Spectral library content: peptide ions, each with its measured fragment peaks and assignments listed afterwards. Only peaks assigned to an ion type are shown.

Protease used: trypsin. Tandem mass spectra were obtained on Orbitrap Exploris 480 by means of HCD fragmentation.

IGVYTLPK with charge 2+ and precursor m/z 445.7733
- (129.103 | 14.4) <y1-18>
- (136.077 | 8.7) <Y immonium>
- (143.119 | 8.7) <a2>
- (147.114 | 6.3) <y1>
- (171.114 | 25.9) <b2>
- (226.157 | 7.7) <y2-18>
- (237.124 | 3.5) <internal-YT-28>
- (244.167 | 81.3) <y2>
- (247.110 | 3.6) <internal-YT-18>
- (265.120 | 2.7) <internal-YT>
- (270.182 | 5.1) <b3>
- (320.161 | 3.0) <internal-GVY>
- (346.181 | 5.3) <internal-VYT-18>
- (357.252 | 12.1) <y3>
- (364.190 | 6.0) <internal-VYT>
- (421.212 | 15.9) <internal-GVYT>
- (458.301 | 19.9) <y4>
- (516.284 | 21.2) <b5-18>
- (534.297 | 9.4) <b5>
- (603.357 | 2.8) <y5-18>
- (621.365 | 42.5) <y5>
- (720.432 | 23.2) <y6>
- (777.455 | 100.0) <y7>
P(correct): 0.99

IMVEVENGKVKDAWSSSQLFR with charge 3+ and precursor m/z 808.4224
- (104.053 | 4.3) <M immonium>
- (159.092 | 4.3) <W immonium>
- (175.120 | 7.9) <y1>
- (201.125 | 9.3) <internal-VE-28>
- (203.123 | 11.4) <internal-MV-28>
- (217.138 | 100.0) <a2>
- (229.120 | 20.9) <internal-VE>
- (231.117 | 7.5) <internal-MV>
- (245.133 | 84.0) <b2>
- (322.189 | 4.6) <y2>
- (328.189 | 6.5) <internal-VEV>
- (344.202 | 16.6) <b3>
- (360.160 | 11.7) <internal-MVE>
- (435.275 | 4.0) <y3>
- (445.251 | 3.7) <a4>
- (459.229 | 5.5) <internal-MVEV>
- (473.246 | 15.0) <b4>
- (563.334 | 3.7) <y4>
- (572.314 | 4.0) <b5>
- (650.368 | 10.0) <y5>
- (662.840 | 6.2) <y11(2+)>
- (727.049 | 14.6) <y19(3+)>
- (737.398 | 22.0) <y6>
- (770.728 | 9.5) <y20(3+)>
- (776.418 | 4.5) <y13(2+)>
- (804.935 | 11.5) <y14(2+)>
- (824.431 | 50.8) <y7>
- (853.446 | 3.8) <y15-17(2+)>
- (861.955 | 19.9) <y15(2+)>
- (917.472 | 7.4) <y16-18(2+)>
- (917.970 | 12.3) <y16-17(2+)>
- (926.478 | 36.5) <y16(2+)>
- (967.501 | 6.4) <y17-17(2+)>
- (976.011 | 44.7) <y17(2+)>
- (1010.510 | 26.1) <y8>
- (1031.536 | 13.0) <y18-18(2+)>
- (1032.026 | 20.0) <y18-17(2+)>
- (1040.538 | 65.5) <y18(2+)>
- (1081.555 | 38.7) <y9>
- (1090.075 | 93.4) <y19(2+)>
- (1099.587 | 4.8) <b10>
- (1147.081 | 5.8) <y20-17(2+)>
- (1155.587 | 23.1) <y20(2+)>
- (1156.090 | 36.4) <y20(2+) iso1>
- (1196.577 | 27.5) <y10>
- (1324.675 | 19.5) <y11>
- (1423.736 | 11.9) <y12>
P(correct): 0.99

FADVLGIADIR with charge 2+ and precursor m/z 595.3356
- (120.081 | 56.2) <F immonium>
- (143.120 | 1.5) <internal-LG-28>
- (171.114 | 1.5) <internal-LG>
- (175.120 | 8.2) <y1>
- (185.165 | 1.4) <internal-VL-28>
- (187.073 | 1.6) <internal-AD>
- (187.109 | 12.2) <internal-DV-28>
- (191.119 | 24.8) <a2>
- (213.161 | 1.8) <internal-VL>
- (215.105 | 3.8) <internal-DV>
- (219.114 | 22.8) <b2>
- (271.179 | 2.1) <y2-17>
- (286.142 | 6.5) <internal-ADV>
- (288.205 | 55.6) <y2>
- (328.189 | 2.4) <internal-DVL>
- (334.142 | 64.9) <b3>
- (357.179 | 2.4) <internal-GIAD>
- (399.228 | 2.3) <internal-ADVL>
- (403.233 | 3.6) <y3>
- (405.216 | 23.4) <a4>
- (433.212 | 11.5) <b4>
- (457.246 | 1.9) <y4-17>
- (474.270 | 12.1) <y4>
- (518.300 | 4.5) <a5>
- (546.294 | 2.1) <b5>
- (587.357 | 10.5) <y5>
- (603.321 | 1.6) <b6>
- (627.356 | 1.5) <y6-17>
- (644.376 | 100.0) <y6>
- (757.460 | 77.7) <y7>
- (856.528 | 16.6) <y8>
- (971.557 | 38.2) <y9>
- (1042.598 | 9.7) <y10>
P(correct): 0.99